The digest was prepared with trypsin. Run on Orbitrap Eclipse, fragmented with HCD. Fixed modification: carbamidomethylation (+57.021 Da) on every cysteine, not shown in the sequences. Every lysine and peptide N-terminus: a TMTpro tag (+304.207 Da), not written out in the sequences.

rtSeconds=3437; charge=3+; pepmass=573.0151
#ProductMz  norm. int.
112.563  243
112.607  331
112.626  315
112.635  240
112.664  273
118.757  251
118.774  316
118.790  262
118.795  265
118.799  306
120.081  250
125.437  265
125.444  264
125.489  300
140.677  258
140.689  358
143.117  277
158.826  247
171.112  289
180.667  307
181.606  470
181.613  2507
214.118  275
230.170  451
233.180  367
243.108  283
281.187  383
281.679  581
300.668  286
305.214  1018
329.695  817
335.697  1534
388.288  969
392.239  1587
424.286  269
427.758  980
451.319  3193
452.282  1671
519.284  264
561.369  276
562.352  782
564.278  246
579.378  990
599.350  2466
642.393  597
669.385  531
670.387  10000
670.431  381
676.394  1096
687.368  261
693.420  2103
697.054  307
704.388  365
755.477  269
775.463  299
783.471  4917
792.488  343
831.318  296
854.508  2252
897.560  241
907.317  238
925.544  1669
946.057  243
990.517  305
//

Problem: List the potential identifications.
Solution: {"FFALAAVNQK": "99%"}

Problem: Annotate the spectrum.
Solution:
120.08,immonium F
143.12,internal AV-28
171.11,internal AV
214.12,internal VN
243.11,internal NQ
281.68,y2-17^2
305.21,tag ion
424.29,a1
451.32,y1
452.28,b1
561.37,y2-18
562.35,y2-17
579.38,y2
599.35,b2
642.39,a3
670.39,b3
676.39,y3-17
693.42,y3
755.48,a4
775.46,y4-17
783.47,b4
792.49,y4
854.51,b5
925.54,b6

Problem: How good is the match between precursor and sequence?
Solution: Calculated m/z 573.0146 implies an error of +0.9 ppm.

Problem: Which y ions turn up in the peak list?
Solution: y1, y2, y3 and y4.

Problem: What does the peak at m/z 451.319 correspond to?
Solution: It is y1 at m/z 451.319: the last residue (K), charge 1+.

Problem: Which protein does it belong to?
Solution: Protein timeless homolog (TIMELESS, Q9UNS1), residues 777 to 786.